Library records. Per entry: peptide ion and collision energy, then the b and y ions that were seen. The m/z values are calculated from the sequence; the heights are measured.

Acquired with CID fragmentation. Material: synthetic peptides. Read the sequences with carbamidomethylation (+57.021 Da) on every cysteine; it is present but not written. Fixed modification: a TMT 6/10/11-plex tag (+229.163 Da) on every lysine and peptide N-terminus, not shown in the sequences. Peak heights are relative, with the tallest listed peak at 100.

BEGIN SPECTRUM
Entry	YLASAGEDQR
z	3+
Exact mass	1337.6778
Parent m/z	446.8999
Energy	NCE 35
m/z;relative abundance %;Ion
175.119;17;y1
209.606;3;y3 2+
302.638;3;y5 2+
303.178;21;y2
338.156;20;y6 2+
381.672;48;y7 2+
417.191;48;y8 2+
418.204;25;y3
473.733;1;y9 2+
506.318;25;b2
547.247;18;y4
577.355;24;b3
604.269;100;y5
664.387;8;b4
675.306;7;y6
735.424;7;b5
762.338;8;y7
833.375;1;y8
END SPECTRUM

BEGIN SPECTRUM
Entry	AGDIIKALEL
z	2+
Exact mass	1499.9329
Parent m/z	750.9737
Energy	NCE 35
m/z;relative abundance %;Ion
301.207;7;b1
358.229;4;b2
401.765;4;y5 2+
473.256;100;b3
514.849;4;y7 2+
528.845;61;b6 2+
564.363;46;b7 2+
572.363;1;y8 2+
586.340;16;b4
620.905;66;b8 2+
685.426;97;b9 2+
699.424;15;b5
802.524;19;y5
915.608;16;y6
1028.692;66;y7
1056.682;3;b6
1127.719;3;b7
1143.719;3;y8
1200.740;10;y9
END SPECTRUM

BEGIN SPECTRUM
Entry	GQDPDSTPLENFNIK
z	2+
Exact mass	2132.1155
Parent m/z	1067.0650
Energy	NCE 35
m/z;relative abundance %;Ion
376.276;12;y1
415.250;7;b2
489.360;6;y2
530.277;100;b3
602.350;1;y8 2+
603.403;5;y3
627.330;1;b4
742.357;46;b5
750.471;7;y4
829.389;6;b6
859.944;1;y13 2+
864.514;16;y5
930.437;11;b7
993.557;6;y6
1027.489;3;b8
1106.641;1;y7
1140.573;4;b9
1203.693;32;y8
1269.616;8;b10
1304.741;4;y9
1383.659;3;b11
1391.773;38;y10
1506.800;1;y11
1530.727;5;b12
1603.853;76;y12
1644.770;4;b13
1718.880;2;y13
1757.854;9;b14
END SPECTRUM